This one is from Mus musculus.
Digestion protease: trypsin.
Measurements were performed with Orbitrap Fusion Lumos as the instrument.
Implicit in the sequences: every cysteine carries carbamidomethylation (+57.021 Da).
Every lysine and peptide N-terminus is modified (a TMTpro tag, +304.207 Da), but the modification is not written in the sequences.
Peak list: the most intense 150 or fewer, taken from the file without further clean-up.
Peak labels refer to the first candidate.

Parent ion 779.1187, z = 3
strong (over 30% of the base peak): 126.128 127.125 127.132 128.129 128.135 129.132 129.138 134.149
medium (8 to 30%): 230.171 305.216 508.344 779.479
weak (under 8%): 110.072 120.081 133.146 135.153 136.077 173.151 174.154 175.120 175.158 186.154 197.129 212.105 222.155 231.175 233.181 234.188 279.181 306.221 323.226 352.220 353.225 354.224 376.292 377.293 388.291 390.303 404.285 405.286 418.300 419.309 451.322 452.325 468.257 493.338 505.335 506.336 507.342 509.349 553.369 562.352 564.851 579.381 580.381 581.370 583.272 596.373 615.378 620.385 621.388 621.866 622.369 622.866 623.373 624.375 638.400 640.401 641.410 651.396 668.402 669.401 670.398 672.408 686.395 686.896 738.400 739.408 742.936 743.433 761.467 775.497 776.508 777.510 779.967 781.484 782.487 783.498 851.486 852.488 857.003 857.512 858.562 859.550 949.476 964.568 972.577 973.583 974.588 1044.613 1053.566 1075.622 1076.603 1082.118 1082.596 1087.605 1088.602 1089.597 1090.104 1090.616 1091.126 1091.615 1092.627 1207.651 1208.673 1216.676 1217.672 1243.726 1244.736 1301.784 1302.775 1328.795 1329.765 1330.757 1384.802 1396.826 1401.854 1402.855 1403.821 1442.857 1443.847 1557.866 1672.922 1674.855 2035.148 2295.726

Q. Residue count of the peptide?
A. Peptide length = 12 residues.

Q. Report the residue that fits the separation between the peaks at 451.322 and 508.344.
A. Subtraction gives 57.022, which matches the residue mass of glycine (G) (57.021).

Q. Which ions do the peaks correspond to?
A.
- reporter, 126.128
- reporter, 128.129
- reporter, 127.132
- reporter, 129.138
- reporter, 128.135
- reporter, 127.125
- reporter, 129.132
- reporter, 134.149
- y2, 508.344
- tag ion, 305.216
- b1, 418.300
- b5++, 622.369
- y1, 451.322
- y4, 738.400
- b6++, 686.395
- y5, 851.486
- b5++ 13C, 622.866
- a1, 390.303
- reporter, 133.146
- b6++ 13C, 686.896
- b2, 581.370
- b4++, 564.851
- b7++, 742.936
- y5 13C, 852.488
- y6, 964.568
- y1 13C, 452.325
- y2 13C, 509.349
- b7++ 13C, 743.433
- b5, 1243.726
- y4 13C, 739.408
- b3++, 507.342
- tag ion 13C, 306.221
- y8, 1207.651
- b9++, 857.003
- b5 13C, 1244.736
- immonium Y, 136.077
- a2, 553.369
- b9++ 13C, 857.512
- reporter, 135.153

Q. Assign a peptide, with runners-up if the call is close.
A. LYKDDQLLDDGK
How sure: confident, 99%
Close rivals: none found